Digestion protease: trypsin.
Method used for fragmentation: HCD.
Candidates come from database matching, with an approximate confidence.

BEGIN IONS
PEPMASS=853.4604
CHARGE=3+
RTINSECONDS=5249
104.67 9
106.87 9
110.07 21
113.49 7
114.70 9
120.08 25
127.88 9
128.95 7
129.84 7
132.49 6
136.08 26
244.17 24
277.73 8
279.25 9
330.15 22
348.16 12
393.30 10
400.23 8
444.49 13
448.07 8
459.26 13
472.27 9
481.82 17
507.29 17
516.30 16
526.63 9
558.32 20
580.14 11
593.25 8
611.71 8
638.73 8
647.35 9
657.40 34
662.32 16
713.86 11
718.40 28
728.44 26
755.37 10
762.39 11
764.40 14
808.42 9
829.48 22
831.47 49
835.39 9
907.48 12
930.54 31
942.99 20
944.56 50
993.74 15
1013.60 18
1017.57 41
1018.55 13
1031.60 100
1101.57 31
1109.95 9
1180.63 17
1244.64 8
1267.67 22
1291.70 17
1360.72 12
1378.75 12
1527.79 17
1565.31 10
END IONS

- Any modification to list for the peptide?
  Modified: yes (acetylation on the N-terminus).

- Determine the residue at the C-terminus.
  Lysine, K.

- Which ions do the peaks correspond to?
  136.08 is Imm-Y, 244.17 is y2, 330.15 is SPY-H2O internal, 348.16 is SPY internal, 459.26 is y4, 507.29 is b9-H2O 2+, 516.30 is b9 2+, 558.32 is y5, 647.35 is b5, 657.40 is y6, 718.40 is b6, 728.44 is y7, 755.37 is y14-H2O 2+, 762.39 is b13-H2O 2+, 764.40 is y14 2+, 829.48 is y8, 831.47 is b7, 930.54 is y9, 942.99 is b17-NH3 2+, 944.56 is b8, 1013.60 is b9-H2O, 1017.57 is y10, 1031.60 is b9, 1180.63 is y11, 1267.67 is y12, 1291.70 is b11, 1360.72 is b12-H2O, 1378.75 is b12, 1527.79 is y14

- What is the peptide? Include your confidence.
  [Acetyl]-RYTIAALLSPYSYSTTAVVTNPK
Chance of being right: 0.99

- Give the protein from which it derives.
  Transthyretin (TTR, P02766), residues 124 to 146.